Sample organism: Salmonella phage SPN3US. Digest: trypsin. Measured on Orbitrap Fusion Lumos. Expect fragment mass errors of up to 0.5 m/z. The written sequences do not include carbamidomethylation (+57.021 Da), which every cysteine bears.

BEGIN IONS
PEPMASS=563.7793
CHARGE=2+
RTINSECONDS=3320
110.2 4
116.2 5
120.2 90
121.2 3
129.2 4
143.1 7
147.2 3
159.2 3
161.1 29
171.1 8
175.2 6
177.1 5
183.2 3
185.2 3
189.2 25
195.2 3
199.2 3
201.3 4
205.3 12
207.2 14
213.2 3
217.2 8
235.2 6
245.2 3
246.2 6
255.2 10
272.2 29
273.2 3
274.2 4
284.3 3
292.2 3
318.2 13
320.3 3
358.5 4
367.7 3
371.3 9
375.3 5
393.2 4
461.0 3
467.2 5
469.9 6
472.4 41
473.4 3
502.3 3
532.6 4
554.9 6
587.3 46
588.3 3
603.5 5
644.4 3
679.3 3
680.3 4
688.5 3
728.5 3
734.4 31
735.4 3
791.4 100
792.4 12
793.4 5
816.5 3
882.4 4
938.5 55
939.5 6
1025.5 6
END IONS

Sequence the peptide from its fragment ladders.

Precursor neutral mass is 1125.544 Da (m/z 563.7793, charge state 2+).

y series, read from the C-terminus, beginning at water plus a proton (19.018):
y1 175.2: +156.2 = R
y2 272.2: +97.0 = P
y3 371.3: +99.1 = V
y4 472.4: +101.1 = T
y5 587.3: +114.9 = D
y6 734.4: +147.1 = F
y7 791.4: +57.0 = G
y8 938.5: +147.1 = F
y9 1025.5: +87.0 = S
What is left from the last y ion to MH+: 101.1 = T

b series, N-terminal residue first, counted from a proton (1.007):
b2 189.2: +188.2 = perhaps G + M, or S + T (order unknown)
b4 393.2: +204.0 = perhaps F + G, or G + M(+15.99) (order unknown)

TSFGFDTVPR is the matched peptide, and its calculated mass is 1125.545 Da.

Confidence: 0.99
Interpreted peaks: {"175.2": "y1", "272.2": "y2", "371.3": "y3", "472.4": "y4", "587.3": "y5", "734.4": "y6", "791.4": "y7", "938.5": "y8", "469.9": "y8++", "1025.5": "y9", "189.2": "b2", "393.2": "b4", "255.2": "y2-NH3", "171.1": "b2-H2O", "318.2": "b3-H2O", "375.3": "b4-H2O", "161.1": "a2", "120.2": "immonium F", "473.4": "y4 isotope", "588.3": "y5 isotope", "735.4": "y6 isotope", "792.4": "y7 isotope", "939.5": "y8 isotope"}